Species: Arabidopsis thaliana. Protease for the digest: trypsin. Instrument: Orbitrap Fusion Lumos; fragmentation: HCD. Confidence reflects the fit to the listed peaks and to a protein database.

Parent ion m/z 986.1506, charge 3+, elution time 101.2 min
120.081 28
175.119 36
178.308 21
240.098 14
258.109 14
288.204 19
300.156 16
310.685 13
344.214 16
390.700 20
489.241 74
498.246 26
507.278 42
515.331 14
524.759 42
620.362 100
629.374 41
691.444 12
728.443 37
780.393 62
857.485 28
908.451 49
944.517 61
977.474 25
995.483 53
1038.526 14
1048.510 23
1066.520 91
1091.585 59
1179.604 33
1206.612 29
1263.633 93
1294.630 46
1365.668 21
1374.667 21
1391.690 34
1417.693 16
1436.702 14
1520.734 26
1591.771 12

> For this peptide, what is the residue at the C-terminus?
The residue is arginine (R).

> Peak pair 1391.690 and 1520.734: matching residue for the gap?
The spacing comes out at 129.044. That corresponds to glutamate (E), residue mass 129.043.

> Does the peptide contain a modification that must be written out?
Yes: a TMT 6/10/11-plex tag on the N-terminus and carbamidomethylation on C4.

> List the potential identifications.
#1 [TMT6plex]-NYLC[Carbamidomethyl]QSAIDAAEQGDFSEVNNLIR (confident, 99%)

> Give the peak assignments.
620.362 is b3; 1263.633 is y11; 1066.520 is b7; 780.393 is b4; 944.517 is y8; 1091.585 is y9; 995.483 is b6; 908.451 is b5; 1294.630 is b9; 507.278 is b2; 629.374 is y5; 728.443 is y6; 175.119 is y1; 1391.690 is y12; 1179.604 is b8; 1206.612 is y10; 120.081 is imm(F); 857.485 is y7; 1520.734 is y13; 977.474 is b6-18; 1048.510 is b7-18; 1374.667 is y12-17; 1365.668 is b10; 288.204 is y2; 344.214 is b1; 300.156 is int AID; 515.331 is y4; 258.109 is int EQ; 1038.526 is a7; 240.098 is int EQ-18; 1436.702 is b11; 1591.771 is y14

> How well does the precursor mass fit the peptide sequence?
The m/z calculates to 986.1485, so the error is +2.2 ppm.

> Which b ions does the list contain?
b1, b2, b3, b4, b5, b6, b7, b8, b9, b10 and b11.

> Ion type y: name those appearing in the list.
y1, y2, y4, y5, y6, y7, y8, y9, y10, y11, y12, y13 and y14.

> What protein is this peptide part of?
Selenoprotein O (AXX17_At5g12450, A0A178U9F5), residues 575 to 598; it is shared, with other genes numbering 5.